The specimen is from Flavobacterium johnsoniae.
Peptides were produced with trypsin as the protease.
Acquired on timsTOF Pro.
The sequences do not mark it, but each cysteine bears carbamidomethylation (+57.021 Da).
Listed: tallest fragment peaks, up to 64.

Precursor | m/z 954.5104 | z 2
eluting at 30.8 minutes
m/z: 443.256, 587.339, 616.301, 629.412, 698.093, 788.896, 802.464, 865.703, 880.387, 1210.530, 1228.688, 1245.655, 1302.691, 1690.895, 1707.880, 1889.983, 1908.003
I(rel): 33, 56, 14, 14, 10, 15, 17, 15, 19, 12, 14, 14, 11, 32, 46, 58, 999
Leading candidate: TVLEYGSNELSKPETLK
Certainty: 0.90
Modified residues: none
Chemical formula: C84H138N20O30
Theoretical neutral mass: 1906.9888 Da
Precursor error: +9.2 ppm
Backbone bonds with an ion: 6 of 16
Protein: VCBS repeat-containing protein (Fjoh_0901, A5FLJ3)
Position in protein: 60-76
Taxon: Flavobacterium johnsoniae
Precursor neutral mass: 1907.006 Da
Ions assigned: y5 = 587.339 | y7 = 802.464 | y11 = 1245.655 | y12 = 1302.691 | y15 = 1707.880 | b4 = 443.256 | y14-H2O^2+ = 788.896 | parent = 1908.003